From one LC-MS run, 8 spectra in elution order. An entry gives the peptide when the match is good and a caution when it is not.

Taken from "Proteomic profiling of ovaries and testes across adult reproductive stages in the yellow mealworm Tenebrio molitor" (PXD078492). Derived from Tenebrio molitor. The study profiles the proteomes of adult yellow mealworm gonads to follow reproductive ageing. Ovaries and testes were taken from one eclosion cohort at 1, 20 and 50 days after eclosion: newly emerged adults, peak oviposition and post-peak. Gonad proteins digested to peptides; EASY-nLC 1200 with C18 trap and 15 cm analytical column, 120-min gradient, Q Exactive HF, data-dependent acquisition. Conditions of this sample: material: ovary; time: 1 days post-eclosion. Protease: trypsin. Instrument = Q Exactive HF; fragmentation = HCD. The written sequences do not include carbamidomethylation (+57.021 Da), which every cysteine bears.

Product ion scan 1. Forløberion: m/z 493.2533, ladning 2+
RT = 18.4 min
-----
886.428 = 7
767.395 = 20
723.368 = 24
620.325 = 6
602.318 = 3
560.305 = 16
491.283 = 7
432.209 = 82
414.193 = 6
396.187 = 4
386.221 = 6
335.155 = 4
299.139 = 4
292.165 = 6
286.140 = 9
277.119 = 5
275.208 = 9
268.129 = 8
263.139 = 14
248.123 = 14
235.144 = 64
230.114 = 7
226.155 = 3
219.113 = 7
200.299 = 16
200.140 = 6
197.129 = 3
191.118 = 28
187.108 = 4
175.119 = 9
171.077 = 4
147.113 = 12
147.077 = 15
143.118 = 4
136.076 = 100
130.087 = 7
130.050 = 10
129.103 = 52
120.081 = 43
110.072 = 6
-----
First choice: AFFETDKK [fairly confident]
PTMs: none | Calculated monoisotopic mass: 984.4916 Da | Matched intensity: 30%
Ion assignments: y1-H2O = 129.10, Imm-F = 120.08, a2 = 191.12, y6 = 767.40, y1 = 147.11, y2 = 275.21, b2 = 219.11, y1-NH3 = 130.09, y4 = 491.28, y5 = 620.33, y5-H2O = 602.32

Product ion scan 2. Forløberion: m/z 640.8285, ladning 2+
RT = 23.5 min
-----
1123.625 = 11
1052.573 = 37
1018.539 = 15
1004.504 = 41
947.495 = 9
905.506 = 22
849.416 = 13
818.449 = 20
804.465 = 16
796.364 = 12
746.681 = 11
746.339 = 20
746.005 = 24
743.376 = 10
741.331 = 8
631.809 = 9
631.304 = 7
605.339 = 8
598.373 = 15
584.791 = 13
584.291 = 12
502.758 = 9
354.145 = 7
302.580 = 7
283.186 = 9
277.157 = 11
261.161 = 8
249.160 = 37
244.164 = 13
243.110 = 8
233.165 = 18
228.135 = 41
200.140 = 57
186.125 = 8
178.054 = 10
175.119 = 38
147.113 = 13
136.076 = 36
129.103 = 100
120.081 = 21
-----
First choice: IYGETDEAVKR [fairly confident]
PTMs: none | Calculated monoisotopic mass: 1279.6408 Da | Matched intensity: 29%
Ion assignments: y9 = 1004.50, y1 = 175.12, a2 = 249.16, Imm-Y = 136.08, y7 = 818.45, y10²⁺ 13C = 584.79, y10²⁺ = 584.29, b2 = 277.16, y8 = 947.50, y9²⁺ = 502.76

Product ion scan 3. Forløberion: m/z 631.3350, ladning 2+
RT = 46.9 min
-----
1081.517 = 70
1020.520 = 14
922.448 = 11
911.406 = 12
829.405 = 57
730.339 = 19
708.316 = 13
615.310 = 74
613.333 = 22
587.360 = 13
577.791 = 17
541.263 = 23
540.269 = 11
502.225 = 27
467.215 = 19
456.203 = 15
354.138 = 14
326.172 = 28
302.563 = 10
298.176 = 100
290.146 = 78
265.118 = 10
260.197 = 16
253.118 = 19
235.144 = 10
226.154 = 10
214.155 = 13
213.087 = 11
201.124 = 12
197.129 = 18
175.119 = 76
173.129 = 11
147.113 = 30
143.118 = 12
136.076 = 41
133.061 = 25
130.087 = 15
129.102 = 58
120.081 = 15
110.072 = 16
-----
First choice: QLSSSEQLLEK [tentative]
Ion assignments: y1-H2O = 129.10, y1 = 147.11, y1-NH3 = 130.09, y9 = 1020.52, a2 = 214.16

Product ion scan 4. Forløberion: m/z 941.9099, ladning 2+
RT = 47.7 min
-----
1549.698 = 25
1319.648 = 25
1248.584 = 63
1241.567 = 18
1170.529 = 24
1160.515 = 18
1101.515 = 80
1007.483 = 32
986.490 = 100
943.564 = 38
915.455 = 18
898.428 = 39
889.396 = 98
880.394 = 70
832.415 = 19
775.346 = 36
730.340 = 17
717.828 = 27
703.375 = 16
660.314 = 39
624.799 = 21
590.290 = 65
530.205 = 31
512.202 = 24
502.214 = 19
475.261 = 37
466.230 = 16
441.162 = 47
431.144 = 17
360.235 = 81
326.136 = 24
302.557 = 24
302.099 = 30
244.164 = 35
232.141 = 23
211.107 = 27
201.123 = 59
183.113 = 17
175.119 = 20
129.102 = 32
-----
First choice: none found

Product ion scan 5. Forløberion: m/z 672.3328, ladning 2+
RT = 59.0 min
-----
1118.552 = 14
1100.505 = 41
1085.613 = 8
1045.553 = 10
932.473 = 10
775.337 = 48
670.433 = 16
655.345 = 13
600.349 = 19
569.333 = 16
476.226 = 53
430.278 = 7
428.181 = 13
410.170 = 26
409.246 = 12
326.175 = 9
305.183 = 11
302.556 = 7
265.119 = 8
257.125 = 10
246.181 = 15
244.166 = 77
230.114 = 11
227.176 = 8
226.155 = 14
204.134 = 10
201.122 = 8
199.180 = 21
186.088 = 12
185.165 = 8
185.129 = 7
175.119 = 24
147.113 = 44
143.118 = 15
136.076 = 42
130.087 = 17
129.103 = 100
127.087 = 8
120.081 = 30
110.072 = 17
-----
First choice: RGFDPSDPLDPK [fairly confident]
PTMs: none | Calculated monoisotopic mass: 1342.6517 Da | Matched intensity: 54%
Ion assignments: y1-H2O = 129.10, y2 = 244.17, b4 = 476.23, b7 = 775.34, y1 = 147.11, b10 = 1100.51, Imm-F = 120.08, y1-NH3 = 130.09, y5 = 569.33, y2-H2O = 226.16, b8-NH3²⁺ = 428.18

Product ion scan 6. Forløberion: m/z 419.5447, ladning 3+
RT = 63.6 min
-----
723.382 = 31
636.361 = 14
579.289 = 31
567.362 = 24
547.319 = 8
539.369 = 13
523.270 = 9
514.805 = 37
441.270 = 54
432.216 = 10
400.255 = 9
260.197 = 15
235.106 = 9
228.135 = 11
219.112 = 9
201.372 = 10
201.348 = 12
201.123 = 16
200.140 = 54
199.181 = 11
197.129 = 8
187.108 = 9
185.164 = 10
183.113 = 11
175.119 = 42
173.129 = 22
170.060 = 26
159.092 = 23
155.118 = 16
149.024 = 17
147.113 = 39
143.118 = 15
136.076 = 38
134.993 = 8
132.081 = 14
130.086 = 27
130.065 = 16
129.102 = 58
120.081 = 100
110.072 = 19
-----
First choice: unidentified

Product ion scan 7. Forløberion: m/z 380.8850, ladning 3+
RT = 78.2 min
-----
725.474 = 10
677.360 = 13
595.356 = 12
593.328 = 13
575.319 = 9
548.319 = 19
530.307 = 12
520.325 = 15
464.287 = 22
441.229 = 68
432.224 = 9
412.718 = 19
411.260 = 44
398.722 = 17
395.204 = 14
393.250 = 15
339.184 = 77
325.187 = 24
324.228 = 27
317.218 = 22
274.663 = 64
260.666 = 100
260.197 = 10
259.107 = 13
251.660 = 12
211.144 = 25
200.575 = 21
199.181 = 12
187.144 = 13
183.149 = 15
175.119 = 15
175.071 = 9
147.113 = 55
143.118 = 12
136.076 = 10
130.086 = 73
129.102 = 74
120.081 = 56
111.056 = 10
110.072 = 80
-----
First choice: NNSLPANIGIK [doubtful]; else YERFATLIK [doubtful]
More than one sequence is compatible with the scan.
Ion assignments for the leading candidate: y1-H2O = 129.10, y1-NH3 = 130.09, y1 = 147.11, y3 = 317.22, y2 = 260.20

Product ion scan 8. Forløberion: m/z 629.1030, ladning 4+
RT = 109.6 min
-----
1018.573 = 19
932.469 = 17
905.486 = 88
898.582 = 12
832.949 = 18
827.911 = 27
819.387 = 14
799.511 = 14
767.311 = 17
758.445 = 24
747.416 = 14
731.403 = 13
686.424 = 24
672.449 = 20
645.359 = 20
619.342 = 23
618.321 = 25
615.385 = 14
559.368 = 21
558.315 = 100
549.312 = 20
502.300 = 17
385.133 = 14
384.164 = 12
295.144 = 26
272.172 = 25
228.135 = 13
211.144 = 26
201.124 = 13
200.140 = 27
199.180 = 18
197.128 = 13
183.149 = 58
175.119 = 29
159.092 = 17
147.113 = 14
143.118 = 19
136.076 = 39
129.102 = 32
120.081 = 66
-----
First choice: unidentified